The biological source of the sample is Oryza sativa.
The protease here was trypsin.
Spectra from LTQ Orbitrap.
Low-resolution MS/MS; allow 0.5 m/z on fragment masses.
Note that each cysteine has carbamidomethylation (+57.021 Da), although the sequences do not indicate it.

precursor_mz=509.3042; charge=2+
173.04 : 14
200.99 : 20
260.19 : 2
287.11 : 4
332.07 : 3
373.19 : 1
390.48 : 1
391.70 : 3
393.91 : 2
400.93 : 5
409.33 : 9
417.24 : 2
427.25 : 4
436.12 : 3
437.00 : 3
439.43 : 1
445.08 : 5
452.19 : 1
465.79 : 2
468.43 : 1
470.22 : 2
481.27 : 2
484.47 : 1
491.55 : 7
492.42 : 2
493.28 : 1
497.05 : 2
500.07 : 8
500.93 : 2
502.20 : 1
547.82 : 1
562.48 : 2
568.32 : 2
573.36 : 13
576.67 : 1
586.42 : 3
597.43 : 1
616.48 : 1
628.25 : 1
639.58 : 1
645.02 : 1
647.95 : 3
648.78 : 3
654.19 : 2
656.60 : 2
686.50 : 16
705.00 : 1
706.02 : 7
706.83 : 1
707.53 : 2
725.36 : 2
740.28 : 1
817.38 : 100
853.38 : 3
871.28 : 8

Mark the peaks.
ion	m/z
y7	817.38
b2	200.99
y6	686.50
a2	173.04
y5	573.36
y7++	409.33
b8	871.28
b4	445.08
b4-H2O	427.25
y5++	287.11
b3	332.07
b8-H2O	853.38
a4	417.24

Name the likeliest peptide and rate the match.
TVMIAELIK
Certainty: firm, 99%

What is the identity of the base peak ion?
m/z 817.38 is labelled y7, which refers to the last 7 residues (MIAELIK), charge 1+.